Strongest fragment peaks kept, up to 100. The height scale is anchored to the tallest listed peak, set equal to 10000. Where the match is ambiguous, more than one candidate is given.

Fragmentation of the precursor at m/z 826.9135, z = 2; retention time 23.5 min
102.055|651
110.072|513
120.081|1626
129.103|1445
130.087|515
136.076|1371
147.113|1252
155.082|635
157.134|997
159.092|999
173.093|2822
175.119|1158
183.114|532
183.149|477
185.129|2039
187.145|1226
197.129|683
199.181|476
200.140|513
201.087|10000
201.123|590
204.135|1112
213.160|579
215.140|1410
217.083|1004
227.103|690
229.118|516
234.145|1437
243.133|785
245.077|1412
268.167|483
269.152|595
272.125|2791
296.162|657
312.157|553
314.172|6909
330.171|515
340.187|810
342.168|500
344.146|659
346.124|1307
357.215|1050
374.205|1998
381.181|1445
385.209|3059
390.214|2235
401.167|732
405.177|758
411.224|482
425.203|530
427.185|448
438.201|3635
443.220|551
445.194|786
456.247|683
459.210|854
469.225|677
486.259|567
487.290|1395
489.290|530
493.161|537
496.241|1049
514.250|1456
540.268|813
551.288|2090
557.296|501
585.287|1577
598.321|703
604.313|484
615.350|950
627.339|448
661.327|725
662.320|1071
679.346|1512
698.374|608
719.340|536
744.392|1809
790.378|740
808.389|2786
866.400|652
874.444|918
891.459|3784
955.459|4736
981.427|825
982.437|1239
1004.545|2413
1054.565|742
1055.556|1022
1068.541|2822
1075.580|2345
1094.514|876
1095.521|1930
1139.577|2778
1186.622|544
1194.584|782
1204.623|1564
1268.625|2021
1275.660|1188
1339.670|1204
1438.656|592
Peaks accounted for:
147.11 → y_1
234.15 → y_2
381.18 → y_3
438.20 → y_4
551.29 → y_5
679.35 → y_6
808.39 → y_7
955.46 → y_8
1068.54 → y_9
1139.58 → y_10
1268.63 → y_11
1339.67 → y_12
201.09 → b_2
314.17 → b_3
385.21 → b_4
514.25 → b_5
585.29 → b_6
698.37 → b_7
129.10 → y_1-H2O
130.09 → y_1-NH3
374.21 → y_4-CH4SO
487.29 → y_5-CH4SO
615.35 → y_6-CH4SO
662.32 → y_6-NH3
744.39 → y_7-CH4SO
790.38 → y_7-H2O
891.46 → y_8-CH4SO
469.23 → y_8-H2O++
1004.55 → y_9-CH4SO
1075.58 → y_10-CH4SO
1204.62 → y_11-CH4SO
1275.66 → y_12-CH4SO
296.16 → b_3-H2O
496.24 → b_5-H2O
173.09 → a_2
357.22 → a_4
486.26 → a_5
557.30 → a_6
157.13 → internal-LA-CO
185.13 → internal-LA
215.14 → internal-EL-CO
243.13 → internal-EL
272.13 → internal-AEA
405.18 → internal-FEQ
102.06 → immonium E
120.08 → immonium F
ID: AELAEALFEQLGM[Oxidation]SK, 0.99
Theoretical neutral mass: 1651.8127 Da | Bonds covered: 13 of 14 | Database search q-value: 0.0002 | Protein: Integration host factor subunit alpha (ihfA, Q9KSN4) | Position in protein: 6-20

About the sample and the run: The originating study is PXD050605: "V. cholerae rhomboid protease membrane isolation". Origin (species): Vibrio cholerae O1 biovar El Tor str. N16961. Proteolysis: trypsin. These spectra were measured on Orbitrap Fusion Lumos.